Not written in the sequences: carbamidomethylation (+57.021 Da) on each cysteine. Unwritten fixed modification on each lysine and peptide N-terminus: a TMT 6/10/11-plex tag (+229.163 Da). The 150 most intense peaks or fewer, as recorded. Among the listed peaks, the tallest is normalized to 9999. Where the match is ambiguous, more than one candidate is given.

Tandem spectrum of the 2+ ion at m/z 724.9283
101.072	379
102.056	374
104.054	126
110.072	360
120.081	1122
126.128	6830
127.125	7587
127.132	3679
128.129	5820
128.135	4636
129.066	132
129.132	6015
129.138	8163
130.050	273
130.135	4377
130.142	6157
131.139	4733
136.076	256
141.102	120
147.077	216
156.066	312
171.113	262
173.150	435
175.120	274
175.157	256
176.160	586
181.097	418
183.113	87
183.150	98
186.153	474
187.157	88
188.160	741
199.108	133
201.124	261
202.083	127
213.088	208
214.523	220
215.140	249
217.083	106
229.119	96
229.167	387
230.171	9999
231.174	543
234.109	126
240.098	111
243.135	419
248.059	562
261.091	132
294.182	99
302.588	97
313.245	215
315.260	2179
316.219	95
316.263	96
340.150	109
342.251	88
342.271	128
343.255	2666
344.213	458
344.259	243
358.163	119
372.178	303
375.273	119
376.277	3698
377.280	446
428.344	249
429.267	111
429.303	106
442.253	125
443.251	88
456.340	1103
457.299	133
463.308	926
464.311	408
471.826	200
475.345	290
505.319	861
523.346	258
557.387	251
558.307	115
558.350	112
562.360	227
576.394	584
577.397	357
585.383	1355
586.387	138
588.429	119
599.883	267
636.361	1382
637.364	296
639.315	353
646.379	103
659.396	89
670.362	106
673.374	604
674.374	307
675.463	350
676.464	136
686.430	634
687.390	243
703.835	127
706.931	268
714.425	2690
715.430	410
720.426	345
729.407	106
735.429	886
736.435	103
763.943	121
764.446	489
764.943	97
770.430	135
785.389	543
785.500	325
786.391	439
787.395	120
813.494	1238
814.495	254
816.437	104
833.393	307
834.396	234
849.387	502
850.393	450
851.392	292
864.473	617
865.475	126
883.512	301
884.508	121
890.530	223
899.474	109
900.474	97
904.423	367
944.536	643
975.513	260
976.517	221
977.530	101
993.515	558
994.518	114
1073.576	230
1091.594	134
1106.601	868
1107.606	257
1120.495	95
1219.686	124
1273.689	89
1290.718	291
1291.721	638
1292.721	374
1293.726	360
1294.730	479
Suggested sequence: ILEEVMEK (99%)
Modifications: only the fixed ones | Calculated monoisotopic mass: 1447.8362 Da | Intensity explained: 78%
Ion assignments: 230.171 cleaved tag, 129.138 tag reporter, 127.125 tag reporter, 126.128 tag reporter, 130.142 tag reporter, 129.132 tag reporter, 128.129 tag reporter, 131.139 tag reporter, 128.135 tag reporter, 130.135 tag reporter, 376.277 y1, 127.132 tag reporter, 714.425 b4, 343.255 b1, 315.260 a1, 636.361 y3, 585.383 b3, 813.494 b5, 456.340 b2, 735.429 y4, 1106.601 y7, 505.319 y2, 944.536 b6, 686.430 a4, 864.473 y5, 993.515 y6, 231.174 cleaved tag iso1, 377.280 y1 iso1, 715.430 b4 iso1, 102.056 imm. E, 785.500 a5, 372.178 internal-LEE, 637.364 y3 iso1, 975.513 y6-H2O, 1107.606 y7 iso1, 814.495 b5 iso1, 557.387 a3, 428.344 a2, 344.259 b1 iso1, 1073.576 b7, 976.517 y6-H2O iso1, 586.387 b3 iso1, 865.475 y5 iso1, 104.054 imm. M, 358.163 internal-EEV, 994.518 y6 iso1, 340.150 internal-EEV-H2O, 736.435 y4 iso1, 316.263 a1 iso1

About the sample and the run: Origin (species): Mus musculus. Sample conditions: material: skeletal muscle. Enzyme used for proteolysis: trypsin. The instrument was Q Exactive HF.